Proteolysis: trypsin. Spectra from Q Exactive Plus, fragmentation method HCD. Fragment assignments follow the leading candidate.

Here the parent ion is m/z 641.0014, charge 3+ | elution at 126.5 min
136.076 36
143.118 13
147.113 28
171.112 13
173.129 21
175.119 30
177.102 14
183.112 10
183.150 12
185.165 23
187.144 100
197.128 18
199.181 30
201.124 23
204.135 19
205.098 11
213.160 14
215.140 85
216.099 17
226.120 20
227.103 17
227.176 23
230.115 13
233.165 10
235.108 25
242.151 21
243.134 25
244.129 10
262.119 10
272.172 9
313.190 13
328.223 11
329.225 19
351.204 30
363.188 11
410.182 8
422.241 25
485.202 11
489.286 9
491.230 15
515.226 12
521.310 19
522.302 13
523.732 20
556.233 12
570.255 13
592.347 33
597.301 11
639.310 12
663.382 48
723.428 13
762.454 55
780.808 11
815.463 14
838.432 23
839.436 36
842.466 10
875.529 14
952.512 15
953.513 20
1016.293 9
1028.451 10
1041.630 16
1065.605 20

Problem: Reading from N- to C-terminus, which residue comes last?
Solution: Lysine, symbol K.

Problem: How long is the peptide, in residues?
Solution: Residue count: 19.

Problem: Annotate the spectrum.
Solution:
147.11 → y1 +K
204.14 → y2 +G
351.20 → y3 +F
422.24 → y4 +A
521.31 → y5 +V
592.35 → y6 +A
663.38 → y7 +A
762.45 → y8 +V
875.53 → y9 +L
230.12 → b2 +QT
491.23 → b4 +FN
522.30 → y11-17^2
1028.45 → b10-18
242.15 → VAA internal
313.19 → AAVA internal
485.20 → PGDTN internal

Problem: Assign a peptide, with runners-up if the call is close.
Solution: QTFNPGDTNALVAAVAFGK, probability 99%

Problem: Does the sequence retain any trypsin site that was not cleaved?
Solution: Zero missed sites.

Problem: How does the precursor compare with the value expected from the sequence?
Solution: Calc. m/z 640.9987, error +4.3 ppm.